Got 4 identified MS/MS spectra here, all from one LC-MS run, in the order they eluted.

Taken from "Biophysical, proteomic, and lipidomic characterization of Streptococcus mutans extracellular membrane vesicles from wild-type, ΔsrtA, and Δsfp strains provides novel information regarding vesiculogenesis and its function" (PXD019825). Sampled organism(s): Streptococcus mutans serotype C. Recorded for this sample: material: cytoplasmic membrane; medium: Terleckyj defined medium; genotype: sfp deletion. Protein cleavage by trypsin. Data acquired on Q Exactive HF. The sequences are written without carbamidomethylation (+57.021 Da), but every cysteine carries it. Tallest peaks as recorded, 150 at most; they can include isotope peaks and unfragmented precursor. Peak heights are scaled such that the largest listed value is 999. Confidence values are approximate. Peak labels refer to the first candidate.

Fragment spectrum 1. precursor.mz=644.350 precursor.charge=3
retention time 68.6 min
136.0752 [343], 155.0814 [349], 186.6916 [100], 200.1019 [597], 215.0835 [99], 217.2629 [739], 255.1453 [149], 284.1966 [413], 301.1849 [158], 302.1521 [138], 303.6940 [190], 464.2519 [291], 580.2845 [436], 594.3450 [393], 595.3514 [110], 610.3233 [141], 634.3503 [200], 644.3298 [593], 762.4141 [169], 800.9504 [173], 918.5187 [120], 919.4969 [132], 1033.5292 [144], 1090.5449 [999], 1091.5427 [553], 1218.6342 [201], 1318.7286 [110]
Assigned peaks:
- 301.1849: y3 +GPK
- 464.2519: y4 +Y
- 634.3503: y6 +AV
- 762.4141: y7 +Q
- 918.5187: y9 +GV
- 1033.5292: y10 +N[Deamidated]
- 1090.5449: y11 +G
- 1218.6342: y12 +K
- 800.9504: y16 2+
- 200.1019: b3 +AGA
- 155.0814: int. GP
- 284.1966: int. GLI
- 302.1521: int. MGL
- 136.0752: imm(Y)
- 1091.5427: y11 13C
Proposed peptides:
- AGAMGLIVKGN[Deamidated]GVQAVYGPK (strong, 90%)
Mods: deamidation on N11; Molecular formula: C86H143N23O25S; Theoretical neutral mass: 1930.0346 Da

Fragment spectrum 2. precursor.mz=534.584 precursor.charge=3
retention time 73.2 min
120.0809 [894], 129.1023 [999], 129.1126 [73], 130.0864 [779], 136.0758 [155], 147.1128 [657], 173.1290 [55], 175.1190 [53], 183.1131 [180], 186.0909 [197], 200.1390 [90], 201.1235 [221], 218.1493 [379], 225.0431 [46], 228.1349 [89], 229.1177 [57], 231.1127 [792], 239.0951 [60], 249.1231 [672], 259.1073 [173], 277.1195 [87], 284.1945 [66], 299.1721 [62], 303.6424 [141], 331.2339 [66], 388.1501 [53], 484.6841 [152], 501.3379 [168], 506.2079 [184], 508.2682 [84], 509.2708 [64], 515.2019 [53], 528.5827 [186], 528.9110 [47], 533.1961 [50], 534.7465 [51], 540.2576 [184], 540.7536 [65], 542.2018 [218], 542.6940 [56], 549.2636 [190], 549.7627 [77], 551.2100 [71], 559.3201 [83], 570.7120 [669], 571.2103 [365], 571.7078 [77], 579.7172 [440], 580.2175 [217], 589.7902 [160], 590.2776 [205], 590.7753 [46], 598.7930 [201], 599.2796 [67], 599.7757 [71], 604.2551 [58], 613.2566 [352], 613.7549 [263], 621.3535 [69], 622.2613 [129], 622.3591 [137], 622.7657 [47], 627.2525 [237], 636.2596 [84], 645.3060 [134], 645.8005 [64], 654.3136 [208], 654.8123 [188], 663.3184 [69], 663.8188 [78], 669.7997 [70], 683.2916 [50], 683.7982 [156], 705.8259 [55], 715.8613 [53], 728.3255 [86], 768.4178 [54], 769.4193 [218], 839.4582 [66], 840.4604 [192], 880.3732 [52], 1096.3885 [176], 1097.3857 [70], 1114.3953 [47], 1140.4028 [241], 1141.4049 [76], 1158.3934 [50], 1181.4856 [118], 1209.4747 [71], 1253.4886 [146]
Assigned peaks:
- 147.1128: y1 +K
- 218.1493: y2 +A
- 331.2339: y3 +I
- 501.3379: y5 +GI
- 654.3136: y6 +D[Cation:Ca]
- 549.2636: y10 2+
- 598.7930: y11 2+ +V
- 663.3184: y12 2+ +E
- 277.1195: b2 +EF
- 129.1023: y1-H2O
- 130.0864: y1-NH3
- 200.1390: y2-H2O
- 201.1235: y2-NH3
- 880.3732: y8-NH3
- 540.2576: y10-H2O 2+
- 589.7902: y11-H2O 2+
- 590.2776: y11-NH3 2+
- 728.3255: y13-NH3 2+
- 259.1073: b2-H2O
- 388.1501: b3-H2O
- 1140.4028: b10-H2O
- 1253.4886: b11-H2O
- 249.1231: a2
- 528.5827: precursor-H2O 3+
- 229.1177: int. EV
- 284.1945: int. GII
- 120.0809: imm(F)
- 549.7627: y10 2+ 13C
- 590.7753: y11-NH3 2+ 13C
- 663.8188: y12 2+ 13C
- 1141.4049: b10-H2O 13C
Proposed peptides:
- EFEVTVENDGIIAK with a calcium ion in place of two protons (+37.947 Da) (unlocalised) (strong, 90%)

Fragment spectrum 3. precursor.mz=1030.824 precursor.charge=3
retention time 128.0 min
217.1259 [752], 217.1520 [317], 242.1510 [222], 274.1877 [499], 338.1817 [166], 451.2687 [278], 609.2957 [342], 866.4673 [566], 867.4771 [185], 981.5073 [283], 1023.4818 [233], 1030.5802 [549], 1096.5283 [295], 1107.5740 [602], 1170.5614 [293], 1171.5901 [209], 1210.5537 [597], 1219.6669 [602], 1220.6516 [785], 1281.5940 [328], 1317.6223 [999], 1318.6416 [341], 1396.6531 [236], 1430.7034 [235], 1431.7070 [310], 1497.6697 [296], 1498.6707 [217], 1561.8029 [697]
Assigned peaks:
- 338.1817: y2 +YR
- 451.2687: y3 +L
- 866.4673: y7
- 981.5073: y8 +N[Deamidated]
- 1096.5283: y9 +D
- 1210.5537: y10 +N
- 1281.5940: y11 +A
- 1396.6531: y12 +D
- 1497.6697: y13 +T
- 242.1510: b2 +LQ
- 1023.4818: b9
- 1170.5614: b10 +F
- 1317.6223: b11 +F
- 1430.7034: b12 +I
- 867.4771: y7 13C
- 1431.7070: b12 13C
- 1498.6707: y13 13C
Proposed peptides:
- LQMDLLGHDFFIYTDANDN[Deamidated]TTNVLYR (strong, 95%)
Mods: deamidation on N19; Molecular formula: C138H204N34O45S; Theoretical neutral mass: 3089.4441 Da

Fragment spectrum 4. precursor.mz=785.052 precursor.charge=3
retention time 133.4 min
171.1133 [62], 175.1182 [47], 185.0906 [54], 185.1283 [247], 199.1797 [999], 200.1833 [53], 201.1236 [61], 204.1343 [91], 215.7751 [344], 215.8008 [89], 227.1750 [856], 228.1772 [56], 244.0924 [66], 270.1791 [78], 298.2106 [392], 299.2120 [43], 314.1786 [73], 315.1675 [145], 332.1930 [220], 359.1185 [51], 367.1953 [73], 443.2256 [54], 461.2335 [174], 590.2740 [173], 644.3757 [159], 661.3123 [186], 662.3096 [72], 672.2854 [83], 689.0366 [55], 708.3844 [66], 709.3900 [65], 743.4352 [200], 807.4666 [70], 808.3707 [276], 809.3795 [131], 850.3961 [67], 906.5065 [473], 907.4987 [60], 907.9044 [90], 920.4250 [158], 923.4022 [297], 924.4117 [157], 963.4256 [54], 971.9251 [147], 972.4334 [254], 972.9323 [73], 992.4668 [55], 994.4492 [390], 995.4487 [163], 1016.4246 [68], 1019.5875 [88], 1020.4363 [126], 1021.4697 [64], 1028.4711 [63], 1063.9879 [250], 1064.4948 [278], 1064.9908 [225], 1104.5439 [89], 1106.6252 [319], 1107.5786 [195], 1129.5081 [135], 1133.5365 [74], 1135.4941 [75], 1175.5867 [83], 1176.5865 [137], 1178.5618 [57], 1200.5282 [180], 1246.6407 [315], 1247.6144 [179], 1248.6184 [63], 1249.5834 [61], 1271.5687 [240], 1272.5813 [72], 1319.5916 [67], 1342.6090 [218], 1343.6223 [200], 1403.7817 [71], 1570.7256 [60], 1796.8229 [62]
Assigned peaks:
- 204.1343: y2 +GK
- 332.1930: y3 +Q
- 461.2335: y4 +E
- 590.2740: y5 +E
- 661.3123: y6 +A
- 808.3707: y7 +F
- 923.4022: y8 +D
- 994.4492: y9 +A
- 1178.5618: y11 +AL
- 1249.5834: y12 +A
- 1570.7256: y15 +D[Cation:Na]LA
- 971.9251: y18 2+ +EDQ
- 1028.4711: y19 2+ +I
- 1063.9879: y20 2+ +A
- 227.1750: b2 +IL
- 298.2106: b3 +A
- 920.4250: b8
- 1104.5439: b10 +LA
- 1175.5867: b11 +A
- 1246.6407: b12 +A
- 314.1786: y3-H2O
- 315.1675: y3-NH3
- 443.2256: y4-H2O
- 963.4256: y18-NH3 2+
- 199.1797: a2
- 185.1283: int. LA
- 244.0924: int. DQ
- 200.1833: a2 13C
- 228.1772: b2 13C
- 299.2120: b3 13C
- 662.3096: y6 13C
- 809.3795: y7 13C
- 924.4117: y8 13C
- 972.4334: y18 2+ 13C
- 972.9323: y18 2+ 13C2
- 995.4487: y9 13C
- 1064.4948: y20 2+ 13C
- 1064.9908: y20 2+ 13C2
Proposed peptides:
- ILAIEDQDLAAALADFAEEQGK, carrying a sodium ion in place of a proton (+21.982 Da) at an undetermined site (strong, 90%)